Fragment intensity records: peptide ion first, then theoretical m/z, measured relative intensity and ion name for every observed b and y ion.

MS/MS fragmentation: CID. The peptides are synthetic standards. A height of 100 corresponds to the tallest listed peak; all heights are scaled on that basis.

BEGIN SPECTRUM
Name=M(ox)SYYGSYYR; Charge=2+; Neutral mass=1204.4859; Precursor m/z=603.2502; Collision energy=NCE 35
      M/Z Abund [%]     label
-----------------------------
  175.119         1       y_1
  235.075        25       b_2
  294.642         1     y_4++
  338.182         9       y_2
  398.138        41       b_3
  404.685         2     y_6++
  486.217         4     y_7++
  501.246        11       y_3
  529.733         1     y_8++
  561.201        21       b_4
  588.278        10       y_4
  618.223         2       b_5
  645.299        77       y_5
  705.255         2       b_6
  808.362       100       y_6
  868.318         2       b_7
  971.426        42       y_7
 1031.381         2       b_8
 1058.458         7       y_8
END SPECTRUM

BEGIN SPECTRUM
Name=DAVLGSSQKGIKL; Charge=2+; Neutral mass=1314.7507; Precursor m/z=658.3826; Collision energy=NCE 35
      M/Z Abund [%]     label
-----------------------------
  187.071         3       b_2
  260.197        22       y_2
  286.140        37       b_3
  373.281         2       y_3
  387.248         1     y_7++
  399.224         7       b_4
  430.302        13       y_4
  443.735         1     b_9++
  456.245         4       b_5
  459.274        10     y_9++
  472.246         1    b_10++
  515.816        50    y_10++
  528.788         1    b_11++
  543.277         3       b_6
  558.397         8       y_5
  565.351        20    y_11++
  592.835         4    b_12++
  600.869        35    y_12++
  630.309         4       b_7
  686.456         4       y_6
  758.368         3       b_8
  773.488        13       y_7
  860.520        23       y_8
  886.463         3       b_9
  917.541       100       y_9
  943.484        10      b_10
 1030.625        43      y_10
 1056.568        91      b_11
 1129.694         2      y_11
 1184.663         1      b_12
END SPECTRUM

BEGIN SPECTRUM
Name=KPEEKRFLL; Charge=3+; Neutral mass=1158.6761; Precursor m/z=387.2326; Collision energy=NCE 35
      M/Z Abund [%]     label
-----------------------------
  132.102         3       y_1
  178.102         1     b_3++
  226.155         1       b_2
  245.186         1       y_2
  274.681         1     y_4++
  306.671         1     b_5++
  338.729        17     y_5++
  355.198         3       b_3
  384.722         1     b_6++
  392.254         1       y_3
  403.250        12     y_6++
  458.256         3     b_7++
  484.240         2       b_4
  514.798         7     b_8++
  516.298       100     y_8++
  548.355         1       y_4
  612.335         1       b_5
  676.450         1       y_5
  805.493         1       y_6
  934.536         1       y_7
END SPECTRUM

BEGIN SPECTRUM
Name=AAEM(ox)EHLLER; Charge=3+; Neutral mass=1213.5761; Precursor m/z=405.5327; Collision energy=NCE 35
      M/Z Abund [%]     label
-----------------------------
  143.081         7       b_2
  175.119         1       y_1
  209.126         1     y_3++
  265.668         1     y_4++
  272.124         1       b_3
  304.162         1       y_2
  334.198         1     y_5++
  343.134         1     b_6++
  398.719         2     y_6++
  399.676         1     b_7++
  417.246         2       y_3
  419.159         1       b_4
  456.218         1     b_8++
  472.237         7     y_7++
  520.740         1     b_9++
  530.330         1       y_4
  536.758       100     y_8++
  548.202         1       b_5
  572.277        28     y_9++
  667.389         1       y_5
  685.261         1       b_6
  796.431         1       y_6
  798.345         1       b_7
END SPECTRUM